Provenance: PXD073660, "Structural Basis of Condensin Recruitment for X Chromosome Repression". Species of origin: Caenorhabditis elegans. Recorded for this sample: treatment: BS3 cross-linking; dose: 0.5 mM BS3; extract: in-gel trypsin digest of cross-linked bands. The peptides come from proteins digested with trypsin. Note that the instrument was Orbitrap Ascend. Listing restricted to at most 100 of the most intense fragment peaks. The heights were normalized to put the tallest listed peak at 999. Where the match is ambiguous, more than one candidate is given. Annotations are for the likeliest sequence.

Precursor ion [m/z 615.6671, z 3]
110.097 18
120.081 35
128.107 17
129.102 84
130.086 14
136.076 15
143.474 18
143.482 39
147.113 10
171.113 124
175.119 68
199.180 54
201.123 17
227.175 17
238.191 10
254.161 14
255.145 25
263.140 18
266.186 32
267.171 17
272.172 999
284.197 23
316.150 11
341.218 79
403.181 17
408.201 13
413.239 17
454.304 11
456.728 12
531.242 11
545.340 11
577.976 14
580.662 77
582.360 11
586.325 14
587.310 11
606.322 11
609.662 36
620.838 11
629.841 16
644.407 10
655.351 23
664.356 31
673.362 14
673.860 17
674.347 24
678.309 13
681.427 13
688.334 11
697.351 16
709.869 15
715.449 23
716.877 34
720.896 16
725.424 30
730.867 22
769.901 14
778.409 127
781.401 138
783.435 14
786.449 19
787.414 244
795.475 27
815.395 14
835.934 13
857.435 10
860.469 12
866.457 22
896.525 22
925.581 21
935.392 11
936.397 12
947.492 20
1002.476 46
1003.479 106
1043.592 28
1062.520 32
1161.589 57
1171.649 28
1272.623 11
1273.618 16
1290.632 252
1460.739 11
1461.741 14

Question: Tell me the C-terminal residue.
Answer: Arginine, R.

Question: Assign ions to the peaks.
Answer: 120.08: Imm-F, 128.11: a1, 175.12: y1, 201.12: internal SI, 254.16: y2-H2O, 255.15: y2-NH3, 266.19: b2-H2O, 267.17: b2-NH3, 272.17: y2, 284.20: b2, 316.15: internal SID, 403.18: internal SSID, 413.24: b3, 586.33: b9++, 587.31: y5, 609.66: parent-H2O+++, 620.84: b10-H2O++, 629.84: b10++, 664.36: b11-H2O++, 673.36: b11++, 673.86: b11++ iso1, 674.35: y6, 716.88: y12++, 720.90: b12-H2O++, 778.41: b13-H2O++, 781.40: y13++, 783.44: b6, 787.41: b13++, 835.93: b14++, 896.53: b7, 1043.59: b8, 1171.65: b9

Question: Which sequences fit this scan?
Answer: [Acetyl]-LKEVDRIFQSSIDPR
Confidence: probable